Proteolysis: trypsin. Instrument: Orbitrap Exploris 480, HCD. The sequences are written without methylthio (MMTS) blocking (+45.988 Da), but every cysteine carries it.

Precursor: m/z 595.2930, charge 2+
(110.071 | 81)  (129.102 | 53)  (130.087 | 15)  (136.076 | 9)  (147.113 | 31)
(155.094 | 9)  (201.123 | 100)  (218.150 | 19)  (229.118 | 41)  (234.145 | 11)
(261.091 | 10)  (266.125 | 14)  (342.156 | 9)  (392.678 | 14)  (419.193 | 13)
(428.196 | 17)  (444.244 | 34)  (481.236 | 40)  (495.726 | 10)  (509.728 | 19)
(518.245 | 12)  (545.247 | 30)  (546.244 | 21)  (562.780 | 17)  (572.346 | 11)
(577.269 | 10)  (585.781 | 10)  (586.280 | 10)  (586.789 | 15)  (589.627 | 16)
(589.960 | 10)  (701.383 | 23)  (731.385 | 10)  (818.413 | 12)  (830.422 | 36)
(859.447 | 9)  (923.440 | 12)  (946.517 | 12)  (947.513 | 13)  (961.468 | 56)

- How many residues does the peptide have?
  The peptide is 10 residues long.

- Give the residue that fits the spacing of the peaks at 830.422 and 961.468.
  They sit 131.046 apart, and that matches methionine (M) (residue mass 131.040).

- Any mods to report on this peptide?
  No modifications to list.

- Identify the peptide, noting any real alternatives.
  * DIMEEKPEAK - confident

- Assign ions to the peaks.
  - y1-18, 129.102
- y1-17, 130.087
- y1, 147.113
- a2, 201.123
- y2, 218.150
- b2, 229.118
- internal ME, 261.091
- y4, 444.244
- y8^2+, 481.236
- y5, 572.346
- y6, 701.383
- y7, 830.422
- y8, 961.468

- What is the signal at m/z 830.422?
  Identity of m/z 830.422: y7 - the last 7 residues (EEKPEAK), charge 1+.